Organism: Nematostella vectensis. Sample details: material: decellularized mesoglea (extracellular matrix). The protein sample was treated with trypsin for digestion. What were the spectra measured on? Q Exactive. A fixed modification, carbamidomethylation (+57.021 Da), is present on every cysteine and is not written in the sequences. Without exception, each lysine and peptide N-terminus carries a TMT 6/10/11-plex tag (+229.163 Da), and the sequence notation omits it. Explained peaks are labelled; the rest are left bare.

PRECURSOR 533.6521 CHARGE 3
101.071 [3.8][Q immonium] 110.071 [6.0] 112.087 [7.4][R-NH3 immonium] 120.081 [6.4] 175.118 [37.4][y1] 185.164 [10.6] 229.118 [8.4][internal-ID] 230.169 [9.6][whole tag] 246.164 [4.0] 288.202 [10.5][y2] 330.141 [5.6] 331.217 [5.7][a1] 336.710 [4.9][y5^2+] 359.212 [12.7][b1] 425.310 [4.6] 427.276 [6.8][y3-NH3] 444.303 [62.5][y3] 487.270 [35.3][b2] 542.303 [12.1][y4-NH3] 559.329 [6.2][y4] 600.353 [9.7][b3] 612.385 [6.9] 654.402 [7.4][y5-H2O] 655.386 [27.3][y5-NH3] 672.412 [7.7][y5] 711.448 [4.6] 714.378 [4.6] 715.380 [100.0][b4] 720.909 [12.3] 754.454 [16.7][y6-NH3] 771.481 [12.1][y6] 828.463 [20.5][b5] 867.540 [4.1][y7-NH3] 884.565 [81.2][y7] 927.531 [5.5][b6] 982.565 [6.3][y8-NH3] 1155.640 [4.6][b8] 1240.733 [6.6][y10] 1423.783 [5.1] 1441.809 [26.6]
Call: EQIDIVLDRLR - 0.99
Modified residues: only the fixed ones | Calculated mass: 1597.9354 Da | Precursor mass error: -0.6 ppm | Intensity explained: 85% | Measured neutral mass: 1597.934 Da